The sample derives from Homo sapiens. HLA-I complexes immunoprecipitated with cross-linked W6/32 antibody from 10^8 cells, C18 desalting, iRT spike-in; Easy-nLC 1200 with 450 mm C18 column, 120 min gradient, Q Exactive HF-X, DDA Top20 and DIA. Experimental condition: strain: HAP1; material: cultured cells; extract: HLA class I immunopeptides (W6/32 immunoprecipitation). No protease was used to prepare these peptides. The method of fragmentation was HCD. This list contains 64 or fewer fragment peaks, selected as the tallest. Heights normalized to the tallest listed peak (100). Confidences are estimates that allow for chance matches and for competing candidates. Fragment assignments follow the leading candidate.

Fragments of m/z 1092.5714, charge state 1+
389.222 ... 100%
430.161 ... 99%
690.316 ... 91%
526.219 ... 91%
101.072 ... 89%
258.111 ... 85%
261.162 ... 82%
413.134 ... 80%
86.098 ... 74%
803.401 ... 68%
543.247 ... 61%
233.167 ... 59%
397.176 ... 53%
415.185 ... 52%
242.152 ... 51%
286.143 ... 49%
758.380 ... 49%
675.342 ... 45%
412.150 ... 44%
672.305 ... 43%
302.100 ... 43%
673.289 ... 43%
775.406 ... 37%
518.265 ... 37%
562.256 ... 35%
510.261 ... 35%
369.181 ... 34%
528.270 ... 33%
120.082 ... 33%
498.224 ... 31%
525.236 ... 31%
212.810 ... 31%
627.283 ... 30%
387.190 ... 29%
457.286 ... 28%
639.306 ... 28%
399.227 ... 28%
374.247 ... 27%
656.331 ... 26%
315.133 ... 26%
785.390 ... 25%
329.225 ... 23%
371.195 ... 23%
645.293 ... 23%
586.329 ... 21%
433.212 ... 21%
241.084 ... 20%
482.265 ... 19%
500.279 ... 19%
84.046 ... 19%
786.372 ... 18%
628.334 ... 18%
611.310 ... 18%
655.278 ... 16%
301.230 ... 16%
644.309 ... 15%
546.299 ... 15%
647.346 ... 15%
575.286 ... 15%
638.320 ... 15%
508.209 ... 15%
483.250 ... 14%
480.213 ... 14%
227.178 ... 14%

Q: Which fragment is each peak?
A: 84.046: imm. E-18, 86.098: imm. L/I, 101.072: imm. Q, 120.082: imm. F, 233.167: a2, 261.162: b2, 286.143: internal GDL, 302.100: internal EGD, 315.133: internal QEG, 371.195: internal LQE, 389.222: b3, 399.227: internal GDLI, 415.185: internal EGDL, 430.161: internal QEGD, 500.279: y5-18, 518.265: b4, 575.286: b5, 672.305: b6-18, 673.289: b6-17, 690.316: b6, 775.406: a7, 785.390: b7-18, 786.372: b7-17, 803.401: b7

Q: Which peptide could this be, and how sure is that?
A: FLQEGDLISA, probability 99%

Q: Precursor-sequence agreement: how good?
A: Calc. m/z 1092.5572, error +13.0 ppm.

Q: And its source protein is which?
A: Exosome complex component RRP4 (EXOSC2, Q13868), residues 134 to 143.

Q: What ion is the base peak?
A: At m/z 389.222: b3, corresponding to the first 3 residues (FLQ), charge 1+.

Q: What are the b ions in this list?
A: b2, b3, b4, b5, b6 and b7.